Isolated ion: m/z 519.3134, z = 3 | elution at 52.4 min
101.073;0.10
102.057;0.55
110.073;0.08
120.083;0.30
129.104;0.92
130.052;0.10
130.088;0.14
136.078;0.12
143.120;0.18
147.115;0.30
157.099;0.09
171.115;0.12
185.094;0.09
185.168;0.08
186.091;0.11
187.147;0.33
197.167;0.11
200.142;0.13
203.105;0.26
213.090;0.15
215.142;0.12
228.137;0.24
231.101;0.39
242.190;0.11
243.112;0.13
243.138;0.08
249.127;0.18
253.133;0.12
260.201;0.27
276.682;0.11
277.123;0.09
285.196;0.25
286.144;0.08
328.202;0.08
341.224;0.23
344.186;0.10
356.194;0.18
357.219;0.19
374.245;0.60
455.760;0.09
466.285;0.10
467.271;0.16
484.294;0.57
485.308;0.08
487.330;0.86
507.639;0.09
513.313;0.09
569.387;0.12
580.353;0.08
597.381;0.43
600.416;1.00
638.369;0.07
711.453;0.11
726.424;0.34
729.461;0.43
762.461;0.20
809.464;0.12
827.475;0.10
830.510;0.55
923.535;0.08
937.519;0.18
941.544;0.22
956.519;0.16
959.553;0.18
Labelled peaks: 147.115 [y1 +K], 260.201 [y2 +L], 374.245 [y3 +N], 487.330 [y4 +L], 600.416 [y5 +L], 729.461 [y6 +E], 830.510 [y7 +T], 959.553 [y8 +E], 242.190 [b2 +KI], 484.294 [b5 +GQG], 597.381 [b6 +L], 726.424 [b7 +E], 827.475 [b8 +T], 956.519 [b9 +E], 129.104 [y1-H2O], 130.088 [y1-NH3], 357.219 [y3-NH3], 711.453 [y6-H2O], 941.544 [y8-H2O], 466.285 [b5-H2O], 467.271 [b5-NH3], 580.353 [b6-NH3], 809.464 [b8-H2O], 569.387 [a6], 513.313 [p-H2O+++], 143.120 [int. IG-CO], 171.115 [int. IG], 186.091 [int. GQ], 200.142 [int. LN-CO], 203.105 [int. ET-CO], 213.090 [int. ET-H2O], 215.142 [int. LE-CO], 228.137 [int. LN], 231.101 [int. ET], 243.112 [int. GQG], 243.138 [int. LE], 341.224 [int. LLN], 344.186 [int. LET], 101.073 [immonium Q], 102.057 [immonium E]
Best candidate: KIGQGLETELLNLK
Reliability: 99%
Alternatives: none found
Modifications: none | Chemical formula: C69H122N18O22 | Precursor mass error: +13.0 ppm | Share of listed intensity explained: 78% | Bond coverage: 10 of 13

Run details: Experimental condition: material: bacterial cells; medium: meat simulation medium; time: exponential growth phase. Digestion was done with trypsin. MS instrument: Q Exactive HF-X | fragmentation: HCD.